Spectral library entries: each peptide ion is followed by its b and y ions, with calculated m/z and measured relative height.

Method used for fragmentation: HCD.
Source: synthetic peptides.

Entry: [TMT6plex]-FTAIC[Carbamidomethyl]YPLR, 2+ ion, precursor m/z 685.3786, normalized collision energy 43
175.119|10000 <y1>
377.239|3501 <b1>
385.256|2600 <y3>
478.286|3101 <b2>
548.319|1400 <y4>
549.323|6899 <b3>
662.407|6001 <b4>
708.350|1000 <y5>
821.434|1000 <y6>
822.438|4700 <b5>
892.471|1400 <y7>
985.501|800 <b6>
993.519|2200 <y8>

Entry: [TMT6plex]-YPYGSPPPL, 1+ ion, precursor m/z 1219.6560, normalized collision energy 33
229.155|2100 <y2>
326.207|5601 <y3>
393.234|7402 <b1>
423.260|10000 <y4>
490.286|700 <b2>
510.292|100 <y5>
653.350|1500 <b3>
710.371|3000 <b4>
797.403|8501 <b5>
827.430|1700 <y8>
894.456|500 <b6>

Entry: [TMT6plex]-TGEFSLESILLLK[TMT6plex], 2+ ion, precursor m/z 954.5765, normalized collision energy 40
376.276|10000 <y1>
489.360|5400 <y2>
602.444|3899 <y3>
715.528|3101 <y4>
751.382|6499 <b5>
828.612|1300 <y5>
864.466|3899 <b6>
915.644|1801 <y6>
993.509|3999 <b7>
1044.687|900 <y7>
1080.541|7002 <b8>
1157.771|1000 <y8>
1193.625|2700 <b9>
1306.709|2700 <b10>

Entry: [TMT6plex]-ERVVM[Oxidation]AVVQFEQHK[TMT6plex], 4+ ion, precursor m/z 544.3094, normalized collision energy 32
257.171|4285 <y2 2+>
376.276|8569 <y1>
513.335|8569 <y2>
515.799|2856 <b7 2+>
565.334|4285 <b8 2+>
629.363|10000 <b9 2+>
641.393|2856 <y3>
702.897|2856 <b10 2+>
767.418|5713 <b11 2+>
831.448|2856 <b12 2+>